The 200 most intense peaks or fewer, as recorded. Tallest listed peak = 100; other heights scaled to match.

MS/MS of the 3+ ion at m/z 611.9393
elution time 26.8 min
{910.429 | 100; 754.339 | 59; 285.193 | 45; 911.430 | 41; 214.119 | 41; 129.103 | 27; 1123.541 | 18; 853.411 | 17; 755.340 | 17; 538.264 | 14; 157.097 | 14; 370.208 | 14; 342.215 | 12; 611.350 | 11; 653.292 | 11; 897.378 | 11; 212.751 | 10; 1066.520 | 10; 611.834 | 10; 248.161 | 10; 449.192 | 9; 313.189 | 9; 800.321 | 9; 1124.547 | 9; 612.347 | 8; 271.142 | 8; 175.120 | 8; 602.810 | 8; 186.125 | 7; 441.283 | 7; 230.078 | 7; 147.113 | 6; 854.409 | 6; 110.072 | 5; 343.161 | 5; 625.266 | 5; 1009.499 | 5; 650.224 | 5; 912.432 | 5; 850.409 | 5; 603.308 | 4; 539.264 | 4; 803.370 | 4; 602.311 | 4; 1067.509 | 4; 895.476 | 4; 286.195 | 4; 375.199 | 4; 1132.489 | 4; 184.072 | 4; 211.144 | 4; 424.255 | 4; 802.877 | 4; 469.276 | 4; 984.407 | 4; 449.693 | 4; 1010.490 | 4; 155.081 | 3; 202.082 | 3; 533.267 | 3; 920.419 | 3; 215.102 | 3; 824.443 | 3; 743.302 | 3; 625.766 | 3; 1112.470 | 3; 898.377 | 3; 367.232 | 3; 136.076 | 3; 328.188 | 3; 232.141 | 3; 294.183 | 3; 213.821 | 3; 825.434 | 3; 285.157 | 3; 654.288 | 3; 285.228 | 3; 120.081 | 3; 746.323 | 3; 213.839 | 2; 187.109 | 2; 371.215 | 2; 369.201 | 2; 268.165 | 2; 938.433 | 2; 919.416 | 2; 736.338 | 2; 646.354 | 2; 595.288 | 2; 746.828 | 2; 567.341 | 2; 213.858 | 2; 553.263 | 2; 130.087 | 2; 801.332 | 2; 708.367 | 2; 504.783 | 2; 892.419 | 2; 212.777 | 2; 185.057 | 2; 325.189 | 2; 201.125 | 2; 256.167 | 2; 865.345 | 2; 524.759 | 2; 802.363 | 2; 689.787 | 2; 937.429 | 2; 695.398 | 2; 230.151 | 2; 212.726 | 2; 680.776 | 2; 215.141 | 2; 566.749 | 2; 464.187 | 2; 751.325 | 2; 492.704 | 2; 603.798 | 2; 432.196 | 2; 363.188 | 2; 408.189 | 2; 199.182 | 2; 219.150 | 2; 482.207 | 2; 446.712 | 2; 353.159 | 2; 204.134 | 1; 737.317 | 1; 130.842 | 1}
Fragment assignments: y1 (147.113) | y2 (248.161) | y3 (363.188) | y6 (743.302) | y7 (800.321) | y8 (897.378) | y8^2 (449.192) | y9 (984.407) | y9^2 (492.704) | y11 (1112.470) | y12^2 (625.266) | y13^2 (689.787) | y14^2 (746.323) | y15^2 (802.877) | b2 (230.078) | b3 (343.161) | b8 (850.409) | b9 (937.429) | y1-H2O (129.103) | y1-NH3 (130.087) | y2-H2O (230.151) | y13-H2O^2 (680.776) | y14-H2O^2 (737.317) | b6-NH3^2 (353.159) | b9-H2O (919.416) | b9-NH3 (920.419) | a2 (202.082) | Imm-H (110.072) | Imm-Y (136.076) | y8^2 M+1 (449.693) | y12^2 M+1 (625.766) | y14^2 M+1 (746.828) | y7 M+1 (801.332) | y8 M+1 (898.377) | b9 M+1 (938.433)
ID: NDLLEHGASPGGC[Carbamidomethyl]YDTK (prob. 0.99)
Molecular formula: C76H116N22O29S; Precursor error: -2.1 ppm; Explained intensity: 19%; Cleavages seen: 12 of 16; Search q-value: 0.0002; Species: Danio rerio; Residues the ladder does not order: N1-D2, G7-A8, G12-Y14
Probably mixed in: VGGVGVTDYAER [z=2] - b2 (157.097) | y1 (175.120) | b3 (214.119) | b4 (313.189) | b5 (370.208) | y3 (375.199) | b6 (469.276) | y4 (538.264) | y5 (653.292) | y6 (754.339) | y8 (910.429) | y9 (1009.499) | y10 (1066.520) | y11 (1123.541)

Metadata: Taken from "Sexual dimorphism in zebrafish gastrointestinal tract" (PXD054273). The sample under study is from Danio rerio. Label-free proteomics of the zebrafish gastrointestinal tract to identify proteins underlying sexual dimorphism in digestion, absorption and drug metabolism. Experimental condition: material: gastrointestinal tract. Proteins were subjected to digestion with trypsin. Spectra were acquired by HCD fragmentation; the instrument was Q Exactive HF.